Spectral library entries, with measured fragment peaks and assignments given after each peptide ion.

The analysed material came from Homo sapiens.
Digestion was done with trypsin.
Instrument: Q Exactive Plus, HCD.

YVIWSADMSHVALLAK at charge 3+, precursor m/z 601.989
110.0715|7(immonium H)  113.1075|3  119.0494|3  120.0808|17  129.1022|16(y1-H2O)
130.0651|12  130.0862|10(y1-NH3)  131.0813|3(int. SA-CO)  132.0807|6  136.0756|91(immonium Y)
141.1021|29  143.1178|3  147.1127|16(y1)  159.0768|4(int. SA)  159.0914|31(immonium W)
170.0601|3  175.1188|5  185.1647|10(int. VI-CO)  187.0864|6  190.1225|3
199.1799|4  200.1388|4(y2-H2O)  213.1595|5(int. VI)  218.1497|18(y2)  235.1438|100(a2)
257.0916|3  263.1386|46(b2)  272.1744|23(int. IW-CO)  274.1035|5(int. SAD)  300.1701|12(int. IW)
327.1451|3  331.2338|7(y3)  341.2174|4  387.2039|3(int. IWS)  421.7343|3
444.3172|5(y4)  460.1826|3(int. WSAD)  485.2796|3(y9²⁺)  515.3545|9(y5)  542.7941|5(y10²⁺)
578.3128|6(y11²⁺)  614.4223|7(y6)  621.8288|16(y12²⁺)  629.2321|4  641.2616|4
706.3525|5(y13-NH3²⁺)  714.8670|9(y13²⁺)  728.2975|6  751.4807|7(y7)  799.3374|8
825.3918|3  838.5139|11(y8)  842.4594|4  873.4658|4  912.4229|9
938.4769|3  969.5569|5(y9)  1025.5081|7  1084.5802|8(y10)  1096.5464|4
1098.5048|5  1155.6182|6(y11)  1211.5757|3  1242.6515|15(y12)
Chance of being right: 0.99